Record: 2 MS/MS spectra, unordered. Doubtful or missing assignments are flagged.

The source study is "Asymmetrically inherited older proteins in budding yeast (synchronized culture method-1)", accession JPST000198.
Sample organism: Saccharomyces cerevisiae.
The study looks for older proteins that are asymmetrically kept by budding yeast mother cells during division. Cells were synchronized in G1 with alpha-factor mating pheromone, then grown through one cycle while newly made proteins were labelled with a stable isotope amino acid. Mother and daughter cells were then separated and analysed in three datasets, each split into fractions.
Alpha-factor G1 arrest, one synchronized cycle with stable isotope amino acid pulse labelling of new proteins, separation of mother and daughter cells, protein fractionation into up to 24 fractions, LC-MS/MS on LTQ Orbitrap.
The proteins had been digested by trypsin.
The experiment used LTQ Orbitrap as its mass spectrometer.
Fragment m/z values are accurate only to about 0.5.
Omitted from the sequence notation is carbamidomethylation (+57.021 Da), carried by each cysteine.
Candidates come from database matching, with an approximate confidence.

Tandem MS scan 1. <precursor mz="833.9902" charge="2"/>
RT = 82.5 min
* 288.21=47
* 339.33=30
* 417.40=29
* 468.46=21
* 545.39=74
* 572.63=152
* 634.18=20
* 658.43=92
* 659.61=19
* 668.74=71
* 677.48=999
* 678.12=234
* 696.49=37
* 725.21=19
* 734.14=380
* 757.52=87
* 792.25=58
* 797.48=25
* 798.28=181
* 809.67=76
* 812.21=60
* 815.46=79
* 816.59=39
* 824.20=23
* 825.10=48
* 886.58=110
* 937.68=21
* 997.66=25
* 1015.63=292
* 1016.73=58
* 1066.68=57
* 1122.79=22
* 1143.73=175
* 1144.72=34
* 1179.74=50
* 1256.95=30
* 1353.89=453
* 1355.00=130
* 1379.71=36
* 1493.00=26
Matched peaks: y(2) (288.21), y(3) (417.40), y(4) (545.39), y(5) (658.43), y(6) (757.52), y(7) (886.58), y(8) (1015.63), y(9) (1143.73), y(9)^2 (572.63), y(11) (1353.89), y(11)^2 (677.48), y(12)^2 (734.14), b(10) (1122.79), b(12) (1379.71), b(13) (1493.00), y(8)-18 (997.66), prec-18^2 (825.10), y(5) iso1 (659.61), y(8) iso1 (1016.73), y(9) iso1 (1144.72), y(11) iso1 (1355.00)
ID: TVIPIKEEVLQEIR [low, 50%]; alternatively TVIPLKEEVLQEIR [low, 50%]
Leucine and isoleucine cannot be told apart here.

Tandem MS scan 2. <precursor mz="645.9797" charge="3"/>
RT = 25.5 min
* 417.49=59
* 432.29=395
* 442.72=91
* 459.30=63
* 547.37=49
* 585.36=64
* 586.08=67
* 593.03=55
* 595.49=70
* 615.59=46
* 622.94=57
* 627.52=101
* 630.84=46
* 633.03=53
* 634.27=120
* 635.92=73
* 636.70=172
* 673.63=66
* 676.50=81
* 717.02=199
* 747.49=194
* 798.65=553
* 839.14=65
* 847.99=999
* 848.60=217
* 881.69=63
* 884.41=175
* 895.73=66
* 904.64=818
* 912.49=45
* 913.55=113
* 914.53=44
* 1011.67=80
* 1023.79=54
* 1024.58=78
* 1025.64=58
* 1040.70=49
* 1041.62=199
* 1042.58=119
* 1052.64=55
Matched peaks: y(4) (547.37), y(5) (676.50), y(6) (747.49), y(7) (884.41), y(7)^2 (442.72), y(10)^2 (622.94), y(11)^2 (673.63), y(12)^2 (717.02), y(13)^2 (798.65), y(14)^2 (847.99), y(15)^2 (904.64), b(9) (1052.64), b(10)^2 (595.49), b(15)^2 (881.69)
ID: KIVYSTCSIHAEENER [very high, 99%]
PTMs: only the fixed ones
Error: +0.8 ppm
Protein match: 25S rRNA (cytosine(2278)-C(5))-methyltransferase (RCM1, P53972)